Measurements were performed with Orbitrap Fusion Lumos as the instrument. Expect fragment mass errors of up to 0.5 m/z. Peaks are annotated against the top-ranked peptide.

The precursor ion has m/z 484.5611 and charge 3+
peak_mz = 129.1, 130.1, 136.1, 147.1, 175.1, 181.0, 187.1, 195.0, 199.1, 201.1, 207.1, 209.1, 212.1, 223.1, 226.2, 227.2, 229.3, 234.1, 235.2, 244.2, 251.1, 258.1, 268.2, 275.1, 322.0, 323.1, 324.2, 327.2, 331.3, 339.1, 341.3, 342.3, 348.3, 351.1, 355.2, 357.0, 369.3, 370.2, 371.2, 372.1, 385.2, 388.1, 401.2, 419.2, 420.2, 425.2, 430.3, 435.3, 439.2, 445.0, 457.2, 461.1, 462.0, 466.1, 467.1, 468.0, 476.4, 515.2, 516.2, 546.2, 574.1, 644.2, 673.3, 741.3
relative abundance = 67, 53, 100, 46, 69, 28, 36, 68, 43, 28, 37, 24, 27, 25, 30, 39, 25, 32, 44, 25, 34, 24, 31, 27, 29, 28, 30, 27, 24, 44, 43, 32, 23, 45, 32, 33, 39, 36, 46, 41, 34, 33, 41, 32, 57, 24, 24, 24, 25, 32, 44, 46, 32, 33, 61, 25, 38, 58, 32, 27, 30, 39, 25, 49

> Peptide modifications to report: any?
Yep: ammonia loss on the N-terminus.

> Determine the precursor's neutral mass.
1450.661 Da; that is (m/z − 1.00728) times 3.

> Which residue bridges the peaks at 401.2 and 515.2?
The residue mass of asparagine (N) is 114.0, which matches the gap of 114.0.

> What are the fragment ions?
175.1 -> y1 +R, 401.2 -> y3 +PE, 201.1 -> y3++, 515.2 -> y4 +N, 258.1 -> y4++, 644.2 -> y5 +E, 741.3 -> y6 +P, 371.2 -> y6++, 331.3 -> y8+++ +LH, 461.1 -> b4, 574.1 -> b5 +L, 546.2 -> a5

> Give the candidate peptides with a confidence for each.
[Ammonia-loss]-QDPHLHPENPER (prob. 99%)

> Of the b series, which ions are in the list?
b4 and b5.

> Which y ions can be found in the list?
y1, y3, y4, y5, y6 and y8.

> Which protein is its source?
Large ribosomal subunit protein bL28m (Mrpl28, Q9D1B9), residues 172 to 183.

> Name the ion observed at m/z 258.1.
The peak at m/z 258.1 is the ion y4++, which here means the last 4 residues (NPER), charge 2+.